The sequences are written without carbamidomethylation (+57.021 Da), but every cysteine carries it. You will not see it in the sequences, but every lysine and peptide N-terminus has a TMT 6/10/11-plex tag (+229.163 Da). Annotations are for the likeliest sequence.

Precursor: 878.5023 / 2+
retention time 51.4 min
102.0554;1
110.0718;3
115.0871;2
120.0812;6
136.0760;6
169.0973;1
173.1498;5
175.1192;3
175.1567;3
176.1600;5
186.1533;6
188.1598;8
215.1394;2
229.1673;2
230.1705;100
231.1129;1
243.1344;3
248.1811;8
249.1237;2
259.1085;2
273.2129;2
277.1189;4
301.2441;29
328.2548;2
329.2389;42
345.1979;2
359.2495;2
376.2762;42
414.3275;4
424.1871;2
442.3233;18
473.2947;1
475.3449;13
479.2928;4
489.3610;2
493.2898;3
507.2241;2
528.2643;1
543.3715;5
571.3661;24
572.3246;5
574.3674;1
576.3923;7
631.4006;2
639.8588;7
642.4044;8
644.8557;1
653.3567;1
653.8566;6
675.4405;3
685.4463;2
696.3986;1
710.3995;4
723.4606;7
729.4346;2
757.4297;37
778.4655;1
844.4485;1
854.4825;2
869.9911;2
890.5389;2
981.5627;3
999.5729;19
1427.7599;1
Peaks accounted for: 376.2762 y1, 475.3449 y2, 576.3923 y3, 723.4606 y4, 999.5729 y6, 1427.7599 y10, 329.2389 b1, 442.3233 b2, 571.3661 b3, 642.4044 b4, 757.4297 b5, 359.2495 y1-NH3, 981.5627 y6-H2O, 301.2441 a1, 414.3275 a2, 543.3715 a3, 729.4346 a5, 869.9911 parent-NH3^2, 215.1394 internal LE-CO, 231.1129 internal FT-H2O, 243.1344 internal LE, 249.1237 internal FT, 277.1189 internal P[Oxidation]Y, 424.1871 internal P[Oxidation]YF, 102.0554 Imm-E, 120.0812 Imm-F, 136.0760 Imm-Y, 230.1705 whole tag
Candidates, best first:
1. VLEADP[Oxidation]YFTVK (0.60)

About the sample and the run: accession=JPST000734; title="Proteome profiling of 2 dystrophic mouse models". Species: Mus musculus. Digest: trypsin. For these measurements the instrument was Q Exactive and fragmentation was done by HCD.